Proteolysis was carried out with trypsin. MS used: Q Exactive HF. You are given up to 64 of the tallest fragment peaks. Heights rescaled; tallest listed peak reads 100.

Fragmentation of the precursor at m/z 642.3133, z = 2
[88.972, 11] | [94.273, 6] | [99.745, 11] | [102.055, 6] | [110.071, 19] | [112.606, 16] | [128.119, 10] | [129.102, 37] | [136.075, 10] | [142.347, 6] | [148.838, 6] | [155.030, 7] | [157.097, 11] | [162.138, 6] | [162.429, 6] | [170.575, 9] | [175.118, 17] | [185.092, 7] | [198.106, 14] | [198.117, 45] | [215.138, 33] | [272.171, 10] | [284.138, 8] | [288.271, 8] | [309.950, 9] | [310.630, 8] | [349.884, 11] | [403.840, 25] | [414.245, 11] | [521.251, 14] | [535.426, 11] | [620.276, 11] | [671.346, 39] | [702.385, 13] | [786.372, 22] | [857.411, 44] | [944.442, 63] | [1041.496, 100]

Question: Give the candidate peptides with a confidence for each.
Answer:
#1 IEPSADQEAAPR (very strong)

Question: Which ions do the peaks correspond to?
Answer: 102.055: Imm-E | 157.097: PS-CO internal | 175.118: y1 | 185.092: PS internal | 215.138: a2 | 272.171: y2 | 414.245: y4 | 521.251: y10 2+ | 671.346: y6 | 786.372: y7 | 857.411: y8 | 944.442: y9 | 1041.496: y10

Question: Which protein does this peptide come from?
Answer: Vesicular integral-membrane protein vip36 (Mannose-binding lectin 2)-related (G4M103), residues 248 to 259.

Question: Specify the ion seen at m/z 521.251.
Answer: The annotation at m/z 521.251 is y10 2+, which stands for the last 10 residues (PSADQEAAPR), charge 2+.

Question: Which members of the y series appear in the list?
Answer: y1, y2, y4, y6, y7, y8, y9 and y10.

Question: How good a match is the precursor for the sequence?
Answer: We calculate m/z 642.3149, so the error is -2.6 ppm.